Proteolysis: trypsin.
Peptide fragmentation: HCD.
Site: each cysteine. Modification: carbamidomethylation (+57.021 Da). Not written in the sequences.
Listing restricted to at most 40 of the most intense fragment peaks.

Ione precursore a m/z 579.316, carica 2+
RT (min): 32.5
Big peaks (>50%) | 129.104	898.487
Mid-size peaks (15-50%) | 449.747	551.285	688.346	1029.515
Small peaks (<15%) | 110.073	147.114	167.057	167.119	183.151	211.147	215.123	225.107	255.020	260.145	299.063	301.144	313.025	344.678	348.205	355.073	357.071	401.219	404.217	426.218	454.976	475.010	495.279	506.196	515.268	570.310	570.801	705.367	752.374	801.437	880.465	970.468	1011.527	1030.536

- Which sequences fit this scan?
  {"KMPIHFQEK": "99%"}

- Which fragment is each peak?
  147.114 y1
404.217 y3
551.285 y4
688.346 y5
344.678 y5^2+
801.437 y6
401.219 y6^2+
898.487 y7
449.747 y7^2+
515.268 y8^2+
260.145 b2
129.104 y1-18
570.310 parent-18^2+
570.801 parent-17^2+
183.151 internal PI-28
211.147 internal PI
348.205 internal PIH
495.279 internal PIHF
752.374 internal PIHFQE
110.073 imm. H